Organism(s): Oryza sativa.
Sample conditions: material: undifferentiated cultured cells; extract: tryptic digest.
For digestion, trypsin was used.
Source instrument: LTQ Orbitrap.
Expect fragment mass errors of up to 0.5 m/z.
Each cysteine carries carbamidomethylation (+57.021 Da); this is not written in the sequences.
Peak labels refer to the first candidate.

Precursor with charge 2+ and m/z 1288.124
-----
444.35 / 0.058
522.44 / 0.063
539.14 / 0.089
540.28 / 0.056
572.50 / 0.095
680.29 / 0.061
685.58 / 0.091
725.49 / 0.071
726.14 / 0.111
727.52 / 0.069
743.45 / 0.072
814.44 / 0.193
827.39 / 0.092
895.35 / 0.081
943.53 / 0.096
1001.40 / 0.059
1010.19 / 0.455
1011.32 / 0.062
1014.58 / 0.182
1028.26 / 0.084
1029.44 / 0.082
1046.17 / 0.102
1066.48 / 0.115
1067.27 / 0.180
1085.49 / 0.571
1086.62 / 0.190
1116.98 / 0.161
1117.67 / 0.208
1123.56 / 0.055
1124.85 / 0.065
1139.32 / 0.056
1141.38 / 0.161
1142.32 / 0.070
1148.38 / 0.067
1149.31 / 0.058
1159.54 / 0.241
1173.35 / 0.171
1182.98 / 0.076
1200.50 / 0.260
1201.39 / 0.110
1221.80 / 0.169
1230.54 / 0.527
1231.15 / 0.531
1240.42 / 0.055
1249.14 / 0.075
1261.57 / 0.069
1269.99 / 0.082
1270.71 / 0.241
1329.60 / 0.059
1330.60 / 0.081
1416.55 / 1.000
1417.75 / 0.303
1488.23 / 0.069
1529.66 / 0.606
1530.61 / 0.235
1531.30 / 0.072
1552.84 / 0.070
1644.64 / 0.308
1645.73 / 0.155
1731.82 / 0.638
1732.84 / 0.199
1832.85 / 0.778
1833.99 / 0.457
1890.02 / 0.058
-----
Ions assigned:
ion	m/z
y5	572.50
y6 +I	685.58
y7 +E	814.44
y8 +E	943.53
y9 +A	1014.58
y10 +A	1085.49
y11 +D	1200.50
y12 +E	1329.60
y13 +S	1416.55
y14 +I	1529.66
y15 +D	1644.64
y16 +S	1731.82
y17 +T	1832.85
y18^2 +W	1010.19
y20^2 +TL	1116.98
y22^2 +NL	1230.54
b6	743.45
b9 +TSD	1046.17
b10 +I	1159.54
y22-18^2	1221.80
b5-18	539.14
b6-18	725.49
b6-17	726.14
b7-17	827.39
b9-18	1028.26
b10-18	1141.38
y19^2 or b19^2	1066.48
y10 13C	1086.62
b10-18 13C	1142.32
y11 13C	1201.39
y14 13C	1530.61
y15 13C	1645.73
y16 13C	1732.84
y17 13C	1833.99
Leading candidate: DNLTLWTSDISEDAAEEIKEAPK
Assignment confidence: high, 99%
Could also be: none
Chemical formula: C111H175N27O43
Intensity explained: 73%
Organism: Oryza sativa
Measured neutral mass: 2574.233 Da
Order taken from the database: N2-L3, T4-L5, K19-K23